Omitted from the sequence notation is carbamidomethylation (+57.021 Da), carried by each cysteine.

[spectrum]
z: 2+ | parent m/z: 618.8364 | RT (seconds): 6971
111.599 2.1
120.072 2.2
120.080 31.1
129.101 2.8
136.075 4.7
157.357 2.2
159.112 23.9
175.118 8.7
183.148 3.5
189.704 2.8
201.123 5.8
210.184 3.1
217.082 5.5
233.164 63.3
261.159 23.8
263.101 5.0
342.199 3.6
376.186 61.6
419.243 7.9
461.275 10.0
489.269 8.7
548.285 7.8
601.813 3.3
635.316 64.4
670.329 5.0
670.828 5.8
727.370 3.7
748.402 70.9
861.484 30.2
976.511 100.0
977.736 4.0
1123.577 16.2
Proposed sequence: LFDIISEMIR [0.99]
Modifications: none | Elemental formula: C56H93N13O16S | Calculated mass: 1235.6584 Da | Mass error: -0.1 ppm | Precursor neutral mass: 1235.658 Da | Stretches of unproven order: M8-I9
Peak annotations: {"175.118": "y1 +R", "419.243": "y3 +MI", "548.285": "y4 +E", "635.316": "y5 +S", "748.402": "y6 +I", "861.484": "y7 +I", "976.511": "y8 +D", "1123.577": "y9 +F", "261.159": "b2 +LF", "376.186": "b3 +D", "489.269": "b4 +I", "233.164": "a2", "461.275": "a4", "201.123": "int. IS", "217.082": "int. SE", "263.101": "int. FD", "342.199": "int. DII", "120.080": "imm(F)"}

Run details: The peptides result from digestion with trypsin. Acquisition details: instrument LTQ Orbitrap, fragmentation HCD.